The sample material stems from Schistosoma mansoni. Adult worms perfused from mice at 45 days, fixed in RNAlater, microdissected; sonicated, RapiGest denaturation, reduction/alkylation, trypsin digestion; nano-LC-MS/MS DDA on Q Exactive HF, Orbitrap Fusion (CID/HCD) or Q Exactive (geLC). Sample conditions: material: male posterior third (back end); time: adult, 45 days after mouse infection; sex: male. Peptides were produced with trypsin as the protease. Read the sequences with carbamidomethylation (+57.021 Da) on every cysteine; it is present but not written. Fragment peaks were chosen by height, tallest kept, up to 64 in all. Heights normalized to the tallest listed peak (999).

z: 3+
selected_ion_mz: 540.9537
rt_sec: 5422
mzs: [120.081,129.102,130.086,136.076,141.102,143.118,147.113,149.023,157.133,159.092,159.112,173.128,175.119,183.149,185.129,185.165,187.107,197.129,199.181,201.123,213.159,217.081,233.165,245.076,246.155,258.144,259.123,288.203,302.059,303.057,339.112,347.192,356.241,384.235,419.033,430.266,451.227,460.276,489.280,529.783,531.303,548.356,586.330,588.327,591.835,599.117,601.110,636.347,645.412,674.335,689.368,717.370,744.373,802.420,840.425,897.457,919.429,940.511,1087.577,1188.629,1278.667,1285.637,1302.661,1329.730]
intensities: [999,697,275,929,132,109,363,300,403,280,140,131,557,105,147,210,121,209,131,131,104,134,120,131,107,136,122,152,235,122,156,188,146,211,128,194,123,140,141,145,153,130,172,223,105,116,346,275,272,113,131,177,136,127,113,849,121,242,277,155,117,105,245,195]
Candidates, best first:
  VSGVSELFKDEPSVK: 99%
Molecular formula: C72H117N17O25; Precursor error: -0.9 ppm; Backbone bonds with an ion: 6 of 14; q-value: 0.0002; Protein's organism: Schistosoma mansoni; Measured neutral mass: 1619.839 Da; Residues the ladder does not order: V1-S2, S5-K9, D10-E11, P12-V14
Identified fragments:
- imm F, 120.081
- y1-H2O, 129.102
- y1-NH3, 130.086
- y1, 147.113
- a2, 159.112
- b2, 187.107
- y4, 430.266
- y6, 674.335
- y12^2+, 689.368
- y11, 1278.667